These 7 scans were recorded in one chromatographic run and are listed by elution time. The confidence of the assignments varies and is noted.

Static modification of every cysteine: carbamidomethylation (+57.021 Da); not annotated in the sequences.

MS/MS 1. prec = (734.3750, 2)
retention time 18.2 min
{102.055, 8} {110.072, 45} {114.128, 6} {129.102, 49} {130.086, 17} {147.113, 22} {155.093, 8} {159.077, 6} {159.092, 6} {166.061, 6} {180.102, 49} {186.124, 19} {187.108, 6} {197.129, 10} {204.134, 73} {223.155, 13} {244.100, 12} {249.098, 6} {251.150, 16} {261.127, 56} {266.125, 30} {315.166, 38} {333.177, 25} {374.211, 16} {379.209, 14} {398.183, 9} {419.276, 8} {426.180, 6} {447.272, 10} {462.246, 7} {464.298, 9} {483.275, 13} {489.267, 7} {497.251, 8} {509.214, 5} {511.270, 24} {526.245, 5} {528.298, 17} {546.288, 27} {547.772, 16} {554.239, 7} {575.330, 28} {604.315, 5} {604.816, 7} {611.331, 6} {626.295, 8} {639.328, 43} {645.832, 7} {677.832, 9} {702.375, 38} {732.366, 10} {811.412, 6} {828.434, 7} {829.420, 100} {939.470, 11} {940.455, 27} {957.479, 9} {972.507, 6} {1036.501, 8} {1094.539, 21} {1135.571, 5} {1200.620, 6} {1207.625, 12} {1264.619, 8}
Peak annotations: y1 +K (147.113) | y2 +G (204.134) | y3 +Q(+0.98) (333.177) | y5 +GV (489.267) | y6 +G (546.288) | y7 +W (732.366) | y8 +P (829.420) | y9 +Q (957.479) | y10 +H (1094.539) | y10^2 (547.772) | y11 +I (1207.625) | y11^2 (604.315) | y12^2 +M(+15.99) (677.832) | b2 +IM(+15.99) (261.127) | b3 +I (374.211) | b4 +H (511.270) | b5 +Q (639.328) | b9 (1036.501) | b10 +V (1135.571) | b11 +Q(+0.98) (1264.619) | y1-18 (129.102) | y1-17 (130.086) | y2-18 (186.124) | y2-17 (187.108) | y3-18 (315.166) | y9-17 (940.455) | y12-64^2 (645.832) | b2-64 (197.129) | b4-64 (447.272) | b5-64 (575.330) | b9-64 (972.507) | b11-64 (1200.620) | a4 (483.275) | a5 (611.331) | precursor-64^2 (702.375) | int IH-28 (223.155) | int IH (251.150) | int HQ (266.125) | int IHQ (379.209) | int M(+15.99)IH (398.183) | int PWGGV (497.251) | int M(+15.99)IHQ (526.245) | int PWGGVQ(+0.98) (626.295) | imm(H) (110.072) | imm(W) (159.092) | y11^2 isotope (604.816)
Top hit: IM(+15.99)IHQPWGGVQ(+0.98)GK (firm, 99%)
Order not fixed by the main ion series: none

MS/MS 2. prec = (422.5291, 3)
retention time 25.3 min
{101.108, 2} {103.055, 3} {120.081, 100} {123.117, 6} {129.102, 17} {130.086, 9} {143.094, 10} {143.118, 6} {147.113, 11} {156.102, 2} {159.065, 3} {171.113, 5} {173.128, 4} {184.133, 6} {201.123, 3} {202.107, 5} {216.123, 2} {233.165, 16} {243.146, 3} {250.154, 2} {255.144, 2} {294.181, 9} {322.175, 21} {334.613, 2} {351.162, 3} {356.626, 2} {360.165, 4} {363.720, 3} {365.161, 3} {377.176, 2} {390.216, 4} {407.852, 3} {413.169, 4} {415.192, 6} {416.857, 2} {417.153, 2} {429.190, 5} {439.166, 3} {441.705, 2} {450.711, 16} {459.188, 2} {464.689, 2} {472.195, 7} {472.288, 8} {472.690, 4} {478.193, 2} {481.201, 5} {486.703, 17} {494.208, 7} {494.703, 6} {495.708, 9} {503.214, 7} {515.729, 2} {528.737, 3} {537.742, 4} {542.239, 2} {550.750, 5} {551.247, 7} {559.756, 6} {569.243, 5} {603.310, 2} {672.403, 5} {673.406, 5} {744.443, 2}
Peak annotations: y1 +K (147.113) | y2 +F (294.181) | y8^2 (503.214) | y9^2 +I (559.756) | y1-18 (129.102) | y1-17 (130.086) | y8-18^2 (494.208) | y8-17^2 (494.703) | y9-18^2 (550.750) | y9-17^2 (551.247) | b2-18 (243.146) | a2 (233.165) | precursor-17^3 (416.857) | int TV-28 (173.128) | int TV (201.123) | imm(K) (101.108) | imm(F) (120.081)
Top hit: FITVTEQDFK with a calcium ion in place of two protons (+37.947 Da) (unlocalised) (speculative, 35%)

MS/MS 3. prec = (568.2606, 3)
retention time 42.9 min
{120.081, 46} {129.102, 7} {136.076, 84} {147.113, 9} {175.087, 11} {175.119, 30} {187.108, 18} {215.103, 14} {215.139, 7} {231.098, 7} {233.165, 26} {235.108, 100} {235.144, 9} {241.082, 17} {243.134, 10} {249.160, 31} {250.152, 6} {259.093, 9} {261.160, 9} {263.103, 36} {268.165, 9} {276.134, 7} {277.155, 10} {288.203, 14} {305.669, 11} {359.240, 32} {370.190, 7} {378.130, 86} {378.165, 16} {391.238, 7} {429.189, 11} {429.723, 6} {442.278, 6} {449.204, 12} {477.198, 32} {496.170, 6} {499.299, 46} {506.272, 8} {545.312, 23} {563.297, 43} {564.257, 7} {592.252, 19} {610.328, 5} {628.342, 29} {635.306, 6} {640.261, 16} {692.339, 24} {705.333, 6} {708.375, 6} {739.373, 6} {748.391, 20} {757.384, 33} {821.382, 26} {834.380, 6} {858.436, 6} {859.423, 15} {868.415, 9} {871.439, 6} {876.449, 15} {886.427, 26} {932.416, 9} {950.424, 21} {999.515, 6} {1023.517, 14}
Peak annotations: none made
Top hit: unknown

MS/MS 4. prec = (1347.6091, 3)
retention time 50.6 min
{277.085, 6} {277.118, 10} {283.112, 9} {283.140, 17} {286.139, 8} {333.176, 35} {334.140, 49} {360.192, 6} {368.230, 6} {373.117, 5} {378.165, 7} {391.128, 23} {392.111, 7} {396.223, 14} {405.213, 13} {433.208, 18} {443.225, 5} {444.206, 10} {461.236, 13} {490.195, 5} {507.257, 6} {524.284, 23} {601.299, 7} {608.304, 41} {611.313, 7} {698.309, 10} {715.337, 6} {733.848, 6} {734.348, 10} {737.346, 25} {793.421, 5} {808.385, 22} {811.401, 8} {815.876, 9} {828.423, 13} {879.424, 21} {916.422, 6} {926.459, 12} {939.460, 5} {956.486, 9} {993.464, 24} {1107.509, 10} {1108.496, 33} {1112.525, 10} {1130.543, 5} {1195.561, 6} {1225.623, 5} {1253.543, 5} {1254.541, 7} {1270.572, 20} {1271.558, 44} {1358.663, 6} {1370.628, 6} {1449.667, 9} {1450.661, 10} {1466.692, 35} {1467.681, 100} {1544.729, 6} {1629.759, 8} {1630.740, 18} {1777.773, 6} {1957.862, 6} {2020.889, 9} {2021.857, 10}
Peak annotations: y3 +GEK (333.176) | y4 +Q (461.236) | y5 +F (608.304) | y6 +E (737.346) | y7 +A (808.385) | y8 +A (879.424) | y9 +N (993.464) | y10 +N(+0.98) (1108.496) | y11 +Y (1271.558) | y12 +V (1370.628) | y13 +P (1467.681) | y13^2 (734.348) | y14 +Y (1630.740) | y14^2 (815.876) | y15 +M(+15.99) (1777.773) | y17 +NE (2020.889) | b3 +FGE (334.140) | b4 +V (433.208) | b6 +PA (601.299) | b7 +N (715.337) | b8 +L (828.423) | b9 +Q (956.486) | b11 +SS (1130.543) | b13 +ID (1358.663) | b15 +GE (1544.729) | y4-18 (443.225) | y4-17 (444.206) | y11-18 (1253.543) | y11-17 (1254.541) | y13-18 (1449.667) | y13-17 (1450.661) | b7-17 (698.309) | b8-17 (811.401) | b9-17 (939.460) | b11-18 (1112.525) | b12-18 (1225.623) | a4 (405.213) | int EM(+15.99) (277.085) | int FE (277.118) | int PAN (283.140) | int GEV (286.139) | int YPV (360.192) | int NEM(+15.99)-18 (373.117) | int ETF (378.165) | int NEM(+15.99) (391.128) | int PANL (396.223) | int VNEM(+15.99) (490.195) | int PANLQ (524.284) | int PANLQS (611.313)
Top hit: FGEVPANLQSSIDGETFEVNEM(+15.99)YPVYN(+0.98)NAAEFQGEK (good, 90%)
Order not fixed by the main ion series: F1-E3, P5-A6, I12-D13, G14-E15, T16-V19, N20-E21, G34-K36

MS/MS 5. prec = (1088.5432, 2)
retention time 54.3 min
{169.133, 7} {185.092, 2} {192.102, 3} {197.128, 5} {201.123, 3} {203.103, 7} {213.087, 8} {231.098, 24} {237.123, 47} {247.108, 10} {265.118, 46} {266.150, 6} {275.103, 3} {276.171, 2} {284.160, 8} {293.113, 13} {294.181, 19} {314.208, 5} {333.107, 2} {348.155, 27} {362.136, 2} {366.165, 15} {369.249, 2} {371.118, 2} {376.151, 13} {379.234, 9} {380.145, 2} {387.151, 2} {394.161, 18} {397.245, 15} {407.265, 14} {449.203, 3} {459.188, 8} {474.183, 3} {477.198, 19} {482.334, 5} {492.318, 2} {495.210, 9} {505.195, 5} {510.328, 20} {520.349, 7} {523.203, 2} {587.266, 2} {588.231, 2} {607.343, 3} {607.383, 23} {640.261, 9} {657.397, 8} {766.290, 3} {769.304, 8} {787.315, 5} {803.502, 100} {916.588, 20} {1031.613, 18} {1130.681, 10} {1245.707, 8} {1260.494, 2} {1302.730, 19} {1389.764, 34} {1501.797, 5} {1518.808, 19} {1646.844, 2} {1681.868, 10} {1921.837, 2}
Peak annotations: y2 +FK (294.181) | y3 +L (407.265) | y4 +L (520.349) | y5 +S (607.383) | y7 +PV (803.502) | y8 +I (916.588) | y9 +D (1031.613) | y10 +V (1130.681) | y11 +N(+0.98) (1245.707) | y12 +G (1302.730) | y13 +S (1389.764) | y14 +E (1518.808) | y15 +Y (1681.868) | b2 +TY (265.118) | b3 +T (366.165) | b4 +E (495.210) | b6 +YE (787.315) | b11 (1260.494) | y2-18 (276.171) | b2-18 (247.108) | b3-18 (348.155) | b4-18 (477.198) | b5-18 (640.261) | b6-18 (769.304) | a2 (237.123) | int PV-28 (169.133) | int PV (197.128) | int SL (201.123) | int TE-28 (203.103) | int TE-18 (213.087) | int TE (231.098) | int PVS-18 (266.150) | int EY-18 (275.103) | int PVS (284.160) | int EY (293.113) | int SLL (314.208) | int YES-18 (362.136) | int YTE-18 (376.151) | int YES (380.145) | int GN(+0.98)VD (387.151) | int YTE (394.161) | int IPVS (397.245) | int PVSLL (510.328) | int TEYE (523.203) | int PVSLLF (657.397)
Top hit: TYTEYESGN(+0.98)VDIPVSLLFK (firm, 99%)
Order not fixed by the main ion series: T1-Y2, P13-V14, F18-K19

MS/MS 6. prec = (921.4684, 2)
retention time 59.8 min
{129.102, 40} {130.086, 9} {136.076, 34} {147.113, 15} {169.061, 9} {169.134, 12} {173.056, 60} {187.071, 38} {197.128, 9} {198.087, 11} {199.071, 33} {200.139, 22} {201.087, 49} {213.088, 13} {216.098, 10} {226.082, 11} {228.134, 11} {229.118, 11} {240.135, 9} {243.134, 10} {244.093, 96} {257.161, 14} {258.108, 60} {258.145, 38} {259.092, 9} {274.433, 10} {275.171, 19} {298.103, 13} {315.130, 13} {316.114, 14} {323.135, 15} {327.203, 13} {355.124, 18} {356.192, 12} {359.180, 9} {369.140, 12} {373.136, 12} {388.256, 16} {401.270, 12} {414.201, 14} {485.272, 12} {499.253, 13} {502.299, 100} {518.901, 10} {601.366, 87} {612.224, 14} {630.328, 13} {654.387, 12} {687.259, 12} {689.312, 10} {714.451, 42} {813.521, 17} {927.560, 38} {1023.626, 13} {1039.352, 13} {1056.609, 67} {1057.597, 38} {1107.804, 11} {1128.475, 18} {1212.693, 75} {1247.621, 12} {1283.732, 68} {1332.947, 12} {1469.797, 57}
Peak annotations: y1 +K (147.113) | y2 +Q (275.171) | y3 +L (388.256) | y4 +N (502.299) | y5 +V (601.366) | y6 +I (714.451) | y7 +V (813.521) | y8 +N (927.560) | y9 +E (1056.609) | b3 +SGA (216.098) | b8 (687.259) | b12 (1128.475) | y1-18 (129.102) | y1-17 (130.086) | y2-18 (257.161) | y2-17 (258.145) | y4-17 (485.272) | b3-18 (198.087) | int GAE (258.108) | int GAEG (315.130) | int NVI (327.203) | int NLQ (356.192)
Top hit: SGAEGS(-18.01)SEVENVIVNLQK (speculative, 25%); alternatively SGAEGSS(-18.01)EVENVIVNLQK (speculative, 20%); alternatively SGAE(-18.01)GSSEVENVIVNLQK (speculative, 15%); alternatively SGAEGSSE(-18.01)VENVIVNLQK (speculative, 15%)

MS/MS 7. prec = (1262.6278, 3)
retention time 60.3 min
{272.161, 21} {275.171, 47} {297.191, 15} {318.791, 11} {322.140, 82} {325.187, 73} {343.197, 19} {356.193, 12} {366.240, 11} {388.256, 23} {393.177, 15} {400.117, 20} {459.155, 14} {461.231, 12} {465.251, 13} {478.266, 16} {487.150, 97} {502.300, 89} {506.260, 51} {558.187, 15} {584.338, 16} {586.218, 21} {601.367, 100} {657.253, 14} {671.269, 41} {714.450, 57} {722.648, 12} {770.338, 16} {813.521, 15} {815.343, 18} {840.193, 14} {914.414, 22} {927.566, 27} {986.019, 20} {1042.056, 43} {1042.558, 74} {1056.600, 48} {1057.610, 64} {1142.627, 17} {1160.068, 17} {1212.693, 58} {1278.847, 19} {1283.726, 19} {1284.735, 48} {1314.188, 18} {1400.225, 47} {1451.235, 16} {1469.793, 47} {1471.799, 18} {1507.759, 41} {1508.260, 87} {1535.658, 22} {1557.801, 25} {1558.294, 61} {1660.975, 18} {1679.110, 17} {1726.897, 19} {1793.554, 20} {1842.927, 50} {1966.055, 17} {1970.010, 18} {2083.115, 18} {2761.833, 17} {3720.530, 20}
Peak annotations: y2 +QK (275.171) | y3 +L (388.256) | y4 +N (502.300) | y5 +V (601.367) | y6 +I (714.450) | y7 +V (813.521) | y8 +N (927.566) | y9 +E (1056.600) | b3 +AIS (272.161) | b4 +A (343.197) | b5 +Y (506.260) | y5-17 (584.338) | y18-17 (1842.927) | y19-18 (1970.010) | y19-17^2 (986.019) | y20-18 (2083.115) | y20-18^2 (1042.056) | y20-17^2 (1042.558) | y25-17^2 (1314.188) | y27-17^2 (1400.225) | y29-18^2 (1507.759) | y29-17^2 (1508.260) | y30-17^2 (1557.801) | b4-18 (325.187) | a5 (478.266) | int SAY (322.140) | int NLQ (356.193) | y9 isotope (1057.610) | y30-17^2 isotope (1558.294)
Top hit: AISAYM(+15.99)VDTGDTELTVLKSGAEGSSEVENVIVNLQK isolated at M+2 (good, 90%)
Order not fixed by the main ion series: A1-S3, M6-V27, Q35-K36

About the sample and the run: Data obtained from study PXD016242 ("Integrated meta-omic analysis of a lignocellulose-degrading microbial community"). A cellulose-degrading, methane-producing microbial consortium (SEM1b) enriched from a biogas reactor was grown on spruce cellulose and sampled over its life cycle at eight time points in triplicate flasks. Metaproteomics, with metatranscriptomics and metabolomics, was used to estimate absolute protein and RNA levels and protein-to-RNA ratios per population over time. The sample: organism: SEM1b microbial consortium (Ruminiclostridium thermocellum, Coprothermobacter proteolyticus, Methanothermobacter thermautotrophicus and others); material: cells from culture; medium: spruce cellulose medium; time: 13 h. Digestion was done with trypsin. Run on Q Exactive, fragmented with HCD.